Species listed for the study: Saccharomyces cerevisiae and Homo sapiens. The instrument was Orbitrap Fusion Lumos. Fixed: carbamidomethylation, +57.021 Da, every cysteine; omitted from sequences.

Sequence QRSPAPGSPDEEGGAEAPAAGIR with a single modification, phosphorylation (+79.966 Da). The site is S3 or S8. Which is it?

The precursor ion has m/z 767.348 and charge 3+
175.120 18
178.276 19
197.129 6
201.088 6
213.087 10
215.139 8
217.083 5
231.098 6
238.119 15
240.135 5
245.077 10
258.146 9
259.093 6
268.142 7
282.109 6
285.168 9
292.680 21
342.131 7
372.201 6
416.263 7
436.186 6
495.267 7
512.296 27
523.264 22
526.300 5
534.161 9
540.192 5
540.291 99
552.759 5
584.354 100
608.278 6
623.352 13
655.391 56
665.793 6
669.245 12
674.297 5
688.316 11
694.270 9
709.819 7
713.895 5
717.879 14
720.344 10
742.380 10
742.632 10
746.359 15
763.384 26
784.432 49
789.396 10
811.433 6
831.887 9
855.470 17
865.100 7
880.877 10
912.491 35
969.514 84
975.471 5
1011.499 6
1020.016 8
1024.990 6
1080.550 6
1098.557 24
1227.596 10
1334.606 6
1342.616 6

Looking at b3 at 372.201, b5 at 540.291 and y18^2+ at 880.877, the match is with S8, not with S3. QRSPAPGS(+79.97)PDEEGGAEAPAAGIR, modified at S8.

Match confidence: almost certain, 99%
Peak identities: 584.354 is y6 | 540.291 is b5 | 969.514 is y11 | 655.391 is y7 | 784.432 is y8 | 912.491 is y10 | 512.296 is a5 | 763.384 is b8-98 | 1098.557 is y12 | 523.264 is b5-17 | 292.680 is y6^2+ | 175.120 is y1 | 855.470 is y9 | 880.877 is y18^2+ | 720.344 is y15^2+ | 213.087 is internal-PD | 245.077 is internal-DE | 1227.596 is y13 | 831.887 is y18-98^2+ | 534.161 is internal-PGS(+79.97)PD | 285.168 is b2 | 416.263 is y4 | 268.142 is b2-17 | 342.131 is internal-PDE | 709.819 is b15-98^2+ | 372.201 is b3 | 259.093 is internal-EE | 231.098 is internal-EE-28 | 201.088 is internal-AE | 1342.616 is y14 | 1080.550 is y12-18 | 975.471 is b10-98 | 552.759 is b11-98^2+ | 674.297 is b14-98^2+ | 240.135 is internal-APA | 217.083 is internal-DE-28